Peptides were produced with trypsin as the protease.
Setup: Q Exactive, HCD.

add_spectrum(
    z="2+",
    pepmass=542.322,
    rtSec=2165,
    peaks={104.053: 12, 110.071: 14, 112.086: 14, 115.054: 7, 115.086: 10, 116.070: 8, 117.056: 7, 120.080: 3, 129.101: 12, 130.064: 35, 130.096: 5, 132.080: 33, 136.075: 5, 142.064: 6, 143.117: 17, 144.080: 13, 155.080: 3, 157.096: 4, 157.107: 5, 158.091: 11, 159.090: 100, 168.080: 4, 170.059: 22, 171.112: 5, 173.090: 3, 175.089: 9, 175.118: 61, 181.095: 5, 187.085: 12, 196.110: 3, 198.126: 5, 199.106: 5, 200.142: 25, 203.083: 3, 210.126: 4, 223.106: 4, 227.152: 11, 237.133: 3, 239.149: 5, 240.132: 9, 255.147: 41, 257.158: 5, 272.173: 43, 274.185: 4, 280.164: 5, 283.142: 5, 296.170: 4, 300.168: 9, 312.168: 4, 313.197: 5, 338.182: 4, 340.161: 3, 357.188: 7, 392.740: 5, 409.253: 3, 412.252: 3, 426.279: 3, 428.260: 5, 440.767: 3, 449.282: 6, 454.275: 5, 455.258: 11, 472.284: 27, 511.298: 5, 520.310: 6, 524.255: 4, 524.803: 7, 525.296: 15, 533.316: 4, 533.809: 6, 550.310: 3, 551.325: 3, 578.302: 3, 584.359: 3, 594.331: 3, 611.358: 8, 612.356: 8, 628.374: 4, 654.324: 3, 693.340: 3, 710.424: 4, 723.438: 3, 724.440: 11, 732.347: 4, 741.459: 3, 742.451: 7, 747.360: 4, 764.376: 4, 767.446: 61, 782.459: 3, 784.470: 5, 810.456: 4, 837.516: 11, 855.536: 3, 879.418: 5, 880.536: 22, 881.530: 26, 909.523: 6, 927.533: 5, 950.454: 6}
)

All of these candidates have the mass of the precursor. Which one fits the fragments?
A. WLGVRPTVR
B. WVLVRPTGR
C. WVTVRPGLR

A, i.e. WLGVRPTVR.

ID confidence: 0.99
Identified fragments:
  159.09 immonium W
  175.12 y1
  767.45 y7-NH3
  272.17 a2
  472.28 y4
  881.53 a8
  880.54 y8-NH3
  143.12 internal LG-CO
  112.09 immonium R-NH3
  129.10 internal GV-CO
  158.09 y1-NH3
  455.26 y4-NH3
  300.17 b2
  612.36 b5
  611.36 y5-NH3
  357.19 b3
  449.28 y8^2
  533.81 parent-NH3^2
  909.52 b8
  313.20 internal GVR
  181.10 internal PT-H2O
  171.11 internal LG
  199.11 internal PT
  784.47 y7
  257.16 y2-NH3
  392.74 y7^2
  157.11 y1-H2O
  454.28 y4-H2O
  710.42 y6-NH3
  157.10 internal GV
  274.19 y2
  533.32 parent-H2O^2
  810.46 b7
  426.28 internal LGVR
  440.77 y8-NH3^2
  782.46 a7
  584.36 a5